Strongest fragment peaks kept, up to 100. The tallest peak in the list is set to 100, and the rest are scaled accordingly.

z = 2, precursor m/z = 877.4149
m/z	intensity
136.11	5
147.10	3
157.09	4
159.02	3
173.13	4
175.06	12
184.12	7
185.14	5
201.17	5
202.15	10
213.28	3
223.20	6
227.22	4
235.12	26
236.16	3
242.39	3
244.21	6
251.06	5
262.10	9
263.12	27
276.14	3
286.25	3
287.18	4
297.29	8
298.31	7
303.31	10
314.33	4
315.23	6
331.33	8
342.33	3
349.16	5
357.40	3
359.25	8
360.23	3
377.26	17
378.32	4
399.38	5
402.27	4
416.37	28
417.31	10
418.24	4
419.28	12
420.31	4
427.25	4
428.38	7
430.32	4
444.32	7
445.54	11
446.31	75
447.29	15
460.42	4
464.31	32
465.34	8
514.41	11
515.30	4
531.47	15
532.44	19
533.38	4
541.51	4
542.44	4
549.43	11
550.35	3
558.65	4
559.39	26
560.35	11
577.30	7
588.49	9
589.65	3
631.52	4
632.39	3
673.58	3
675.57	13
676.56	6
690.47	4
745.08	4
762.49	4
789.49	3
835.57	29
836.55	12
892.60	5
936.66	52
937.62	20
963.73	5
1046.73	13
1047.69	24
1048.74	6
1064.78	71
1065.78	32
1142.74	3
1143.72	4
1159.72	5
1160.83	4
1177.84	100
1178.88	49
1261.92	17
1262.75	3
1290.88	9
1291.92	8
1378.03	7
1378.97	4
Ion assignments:
  175.06 y_1
  235.12 a_2
  263.12 b_2
  286.25 y_2-NH3
  303.31 y_2
  359.25 b_3-H2O
  377.26 b_3
  378.32 b_3 13C
  399.38 y_3-NH3
  416.37 y_3
  417.31 y_3 13C
  446.31 b_4-H2O
  464.31 b_4
  465.34 b_4 13C
  514.41 y_4-NH3
  515.30 y_4-NH3 13C
  531.47 y_4
  549.43 a_5
  559.39 b_5-H2O
  577.30 b_5
  588.49 y_5
  673.58 b_6-NH3
  675.57 y_6
  676.56 y_6 13C
  690.47 b_6
  835.57 y_7
  836.55 y_7 13C
  936.66 y_8
  937.62 y_8 13C
  1046.73 y_9-H2O
  1047.69 y_9-NH3
  1048.74 y_9-NH3 13C
  1064.78 y_9
  1065.78 y_9 13C
  1159.72 y_10-H2O
  1177.84 y_10
  1178.88 y_10 13C
  1290.88 y_11
  1291.92 y_11 13C
Possible peptides:
1. DFNSIIQTC[+57.0215]SGN[+0.9840]IQR: 95%
PTMs: carbamidomethylation on C9 and deamidation on N12 | Calculated mass: 1752.8101 Da | Precursor mass error: +2.9 ppm | Share of listed intensity explained: 70% | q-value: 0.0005 | Observed mass: 1752.815 Da

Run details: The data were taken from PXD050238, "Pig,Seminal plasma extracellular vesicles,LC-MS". The sample under study is from Sus scrofa domesticus. The sample: strain: Yorkshire; material: seminal plasma extracellular vesicles; extract: ultracentrifugation-isolated vesicles, urea lysis, FASP trypsin digest. Protease for the digest: trypsin. For these measurements the instrument was Orbitrap Fusion and fragmentation was done by HCD. Fragment masses are of low resolution, good to about 0.5 m/z.